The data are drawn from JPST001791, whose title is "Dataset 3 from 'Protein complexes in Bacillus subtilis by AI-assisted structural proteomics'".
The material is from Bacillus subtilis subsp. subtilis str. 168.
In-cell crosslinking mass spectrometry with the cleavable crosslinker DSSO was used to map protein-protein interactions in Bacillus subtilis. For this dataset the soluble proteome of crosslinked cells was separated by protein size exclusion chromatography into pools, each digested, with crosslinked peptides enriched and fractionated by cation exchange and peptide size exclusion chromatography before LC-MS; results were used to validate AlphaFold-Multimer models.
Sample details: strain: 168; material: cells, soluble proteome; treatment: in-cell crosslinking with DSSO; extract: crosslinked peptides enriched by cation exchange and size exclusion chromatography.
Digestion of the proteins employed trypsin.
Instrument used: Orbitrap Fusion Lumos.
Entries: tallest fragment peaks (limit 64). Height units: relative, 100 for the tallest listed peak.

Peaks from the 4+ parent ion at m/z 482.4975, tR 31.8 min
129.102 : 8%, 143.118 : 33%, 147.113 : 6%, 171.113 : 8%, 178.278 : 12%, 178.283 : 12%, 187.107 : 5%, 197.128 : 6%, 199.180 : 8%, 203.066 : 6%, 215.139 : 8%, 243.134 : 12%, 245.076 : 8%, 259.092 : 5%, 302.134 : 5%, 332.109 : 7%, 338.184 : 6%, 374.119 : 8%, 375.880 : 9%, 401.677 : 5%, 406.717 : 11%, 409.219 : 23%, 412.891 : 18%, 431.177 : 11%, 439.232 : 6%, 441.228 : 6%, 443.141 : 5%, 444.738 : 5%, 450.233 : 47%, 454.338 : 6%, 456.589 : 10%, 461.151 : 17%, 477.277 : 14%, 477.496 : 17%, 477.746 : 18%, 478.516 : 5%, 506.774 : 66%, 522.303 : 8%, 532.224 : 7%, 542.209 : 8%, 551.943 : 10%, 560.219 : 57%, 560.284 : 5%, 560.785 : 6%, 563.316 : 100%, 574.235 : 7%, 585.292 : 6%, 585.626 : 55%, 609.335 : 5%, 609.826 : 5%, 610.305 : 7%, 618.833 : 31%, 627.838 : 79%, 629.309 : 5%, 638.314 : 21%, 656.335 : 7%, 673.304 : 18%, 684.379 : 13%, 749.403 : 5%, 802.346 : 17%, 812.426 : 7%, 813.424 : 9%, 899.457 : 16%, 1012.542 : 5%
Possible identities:
1) VSDEELEIISGVKDHEK	99%
Mods: none
Calculated monoisotopic mass: 1925.9582 Da
Error: +1.4 ppm
Bonds covered: 11 of 16
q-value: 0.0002
Protein: Uncharacterized sugar kinase YdjE (ydjE, O34768)
Position in protein: 196-212
Organism: Bacillus subtilis
Stretches of unproven order: V1-S2, G11-V12, K13-E16
Peak assignments:
  129.102 y(1)-H2O
  147.113 y(1)
  187.107 b(2)
  203.066 SD internal
  215.139 EL-CO internal
  243.134 EL internal
  245.076 DE internal
  259.092 EE internal
  302.134 b(3)
  332.109 SDE internal
  338.184 y(9)^3
  374.119 DEE internal
  375.880 y(10)^3
  406.717 y(7)^2
  431.177 b(4)
  441.228 y(8)-H2O^2
  450.233 y(8)^2
  456.589 y(12)^3
  461.151 SDEE internal
  506.774 y(9)^2
  532.224 a(5)
  542.209 b(5)-H2O
  560.219 b(5)
  563.316 y(10)^2
  618.833 y(11)-H2O^2
  627.838 y(11)^2
  656.335 y(5)
  673.304 b(6)
  684.379 y(12)^2
  802.346 b(7)
  812.426 y(7)
  813.424 y(14)^2
  899.457 y(8)
  1012.542 y(9)